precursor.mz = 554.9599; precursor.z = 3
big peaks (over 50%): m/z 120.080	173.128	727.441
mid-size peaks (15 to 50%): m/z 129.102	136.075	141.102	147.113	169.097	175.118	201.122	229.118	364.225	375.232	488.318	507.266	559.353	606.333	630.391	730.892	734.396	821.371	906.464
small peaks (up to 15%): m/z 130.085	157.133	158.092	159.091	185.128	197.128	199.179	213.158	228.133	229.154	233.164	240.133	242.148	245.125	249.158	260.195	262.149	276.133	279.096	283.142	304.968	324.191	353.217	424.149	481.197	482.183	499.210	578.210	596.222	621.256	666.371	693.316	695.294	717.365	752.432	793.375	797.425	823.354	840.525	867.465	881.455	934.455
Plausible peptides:
1. SLEQNVQLPAALLSR plus an aluminium ion in place of three protons (+23.958 Da), site not determined (prob. 0.90)
Assigned peaks:
- y7, 727.441
- a2, 173.128
- b2, 201.122
- y5, 559.353
- y1, 175.118
- y6, 630.391
- y3, 375.232
- y7^2+, 364.225
- internal PA, 169.097
- internal PA-CO, 141.102
- y4, 488.318
- internal PAA, 240.133
- y2, 262.149
- internal AL-CO, 157.133
- b5, 596.222
- y8, 840.525
- internal VQ, 228.133
- internal LPAA, 353.217
- b6, 695.294
- internal AL, 185.128
- y1-NH3, 158.092
- y2-NH3, 245.125
- b7, 823.354
- internal QL, 242.148
- b5-H2O, 578.210
- b4, 482.183

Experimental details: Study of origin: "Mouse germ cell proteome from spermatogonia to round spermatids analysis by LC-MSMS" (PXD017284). The origin of the sample is Mus musculus. Sample conditions: material: male germ cells; fraction: fraction 4. The protease used was trypsin. The peptide ions were fragmented by HCD; the mass spectrometer was Q Exactive HF.